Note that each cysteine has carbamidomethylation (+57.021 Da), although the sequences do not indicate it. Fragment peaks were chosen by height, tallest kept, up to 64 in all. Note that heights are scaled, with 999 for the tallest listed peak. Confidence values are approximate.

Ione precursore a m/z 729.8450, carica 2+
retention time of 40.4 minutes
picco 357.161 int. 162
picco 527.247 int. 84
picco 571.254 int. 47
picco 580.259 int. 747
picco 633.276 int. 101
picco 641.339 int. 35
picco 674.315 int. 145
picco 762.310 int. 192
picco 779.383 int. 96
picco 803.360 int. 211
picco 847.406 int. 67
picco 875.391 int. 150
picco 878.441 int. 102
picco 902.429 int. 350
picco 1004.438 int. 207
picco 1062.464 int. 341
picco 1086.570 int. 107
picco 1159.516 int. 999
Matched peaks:
527.247  y4
674.315  y5 +F
803.360  y6 +E
902.429  y7 +V
1062.464  y8 +C
1159.516  y9 +P
580.259  y9^2
571.254  y9-H2O^2
357.161  PCV internal
633.276  PCVEF internal
762.310  PCVEFE internal
Assignment: WIPCVEFELEH
Confidence in the match: 0.99
Not ruled out: none in contention
Modified residues: only the fixed ones
Formula: C68H95N15O19S
Theoretical neutral mass: 1457.6649 Da
Matched intensity: 82%
Backbone bonds with an ion: 6 of 10
Cleavage: one end was not made by the enzyme

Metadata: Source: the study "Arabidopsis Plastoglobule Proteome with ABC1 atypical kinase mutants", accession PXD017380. Sample species: Arabidopsis thaliana. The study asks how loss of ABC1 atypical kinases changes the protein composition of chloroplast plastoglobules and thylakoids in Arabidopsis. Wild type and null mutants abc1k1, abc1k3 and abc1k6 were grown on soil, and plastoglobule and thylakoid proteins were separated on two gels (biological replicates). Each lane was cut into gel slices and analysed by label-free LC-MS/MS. Sample conditions: strain: Col-0; time: 2.5 weeks growth; medium: soil, 16 hour photoperiod. Proteins were cut into peptides with trypsin. The mass spectrometer used for acquisition was Q Exactive.